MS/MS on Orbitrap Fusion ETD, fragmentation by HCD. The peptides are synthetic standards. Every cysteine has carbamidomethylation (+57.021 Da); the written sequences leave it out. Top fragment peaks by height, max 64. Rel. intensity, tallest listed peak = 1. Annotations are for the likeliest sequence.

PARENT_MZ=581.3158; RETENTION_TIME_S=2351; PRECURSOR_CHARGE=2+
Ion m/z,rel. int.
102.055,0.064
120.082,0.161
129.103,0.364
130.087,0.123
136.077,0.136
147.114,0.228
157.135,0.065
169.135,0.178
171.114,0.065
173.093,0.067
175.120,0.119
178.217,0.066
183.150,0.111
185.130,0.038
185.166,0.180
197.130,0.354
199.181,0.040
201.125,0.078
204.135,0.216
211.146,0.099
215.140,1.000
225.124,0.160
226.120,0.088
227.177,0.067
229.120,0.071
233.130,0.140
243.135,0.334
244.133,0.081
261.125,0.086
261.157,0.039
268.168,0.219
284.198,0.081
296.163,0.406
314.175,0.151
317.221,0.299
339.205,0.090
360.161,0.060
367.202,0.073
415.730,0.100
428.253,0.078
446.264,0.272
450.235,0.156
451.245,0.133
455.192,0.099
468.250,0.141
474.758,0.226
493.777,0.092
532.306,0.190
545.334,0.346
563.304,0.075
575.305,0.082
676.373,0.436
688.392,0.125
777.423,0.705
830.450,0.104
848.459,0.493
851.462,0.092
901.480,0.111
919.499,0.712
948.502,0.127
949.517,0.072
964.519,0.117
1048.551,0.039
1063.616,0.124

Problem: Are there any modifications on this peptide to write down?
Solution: No, none to report.

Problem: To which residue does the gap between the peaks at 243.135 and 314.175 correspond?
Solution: Gap of 71.040 observed, consistent with residue mass 71.037 for alanine (A).

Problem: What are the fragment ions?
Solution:
147.114	y1+
204.135	y2+
317.221	y3+
446.264	y4+
545.334	y5+
676.373	y6+
777.423	y7+
848.459	y8+
919.499	y9+
243.135	b2+
314.175	b3+
129.103	y1-H2O+
130.087	y1-NH3+
428.253	y4-H2O+
830.450	y8-H2O+
415.730	y8-H2O++
901.480	y9-H2O+
451.245	y9-H2O++
225.124	b2-H2O+
296.163	b3-H2O+
367.202	b4-H2O+
468.250	b5-H2O+
102.055	a1+
215.140	a2+
157.135	LA-CO internal
171.114	LG internal
173.093	AT internal
185.130	LA internal
201.125	VE-CO internal
226.120	AAT-H2O internal
229.120	VE internal
244.133	AAT internal
360.161	MVE internal

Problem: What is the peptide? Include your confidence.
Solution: {"ELAATMVELGK": "99%"}

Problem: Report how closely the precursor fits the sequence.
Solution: Compared with the calculated m/z (581.3128), the error amounts to +5.1 ppm.

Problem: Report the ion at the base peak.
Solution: Peak at m/z 215.140, assigned a2+: the first 2 residues (EL), charge 1+, minus CO.

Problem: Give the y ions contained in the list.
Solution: y1, y2, y3, y4, y5, y6, y7, y8 and y9.